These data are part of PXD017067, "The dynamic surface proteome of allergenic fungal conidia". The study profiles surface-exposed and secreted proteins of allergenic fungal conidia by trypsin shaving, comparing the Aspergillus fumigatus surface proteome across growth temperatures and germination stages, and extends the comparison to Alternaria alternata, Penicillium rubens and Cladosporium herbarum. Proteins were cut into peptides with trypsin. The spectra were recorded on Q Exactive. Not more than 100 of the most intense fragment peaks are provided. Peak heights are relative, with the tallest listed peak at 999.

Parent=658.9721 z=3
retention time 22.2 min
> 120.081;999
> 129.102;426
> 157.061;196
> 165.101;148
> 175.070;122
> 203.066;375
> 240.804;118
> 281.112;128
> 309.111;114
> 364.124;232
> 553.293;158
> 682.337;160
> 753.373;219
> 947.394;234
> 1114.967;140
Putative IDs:
1. SDGSAKSQADFQAEFSTAK: 0.90
PTMs: none | Molecular formula: C83H127N23O33 | Precursor mass error: -1.1 ppm | Intensity explained: 71% | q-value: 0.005 | Source protein: Probable glucan endo-1,3-beta-glucosidase eglC (eglC, Q4WG16) | Order not fixed by the main ion series: S1-D2, G3-D10, F11-Q12, F15-K19
Labelled peaks:
y5 553.293
y6 682.337
y7 753.373
b2 203.066
b10 947.394
y1-H2O 129.102
a2 175.070
Imm-F 120.081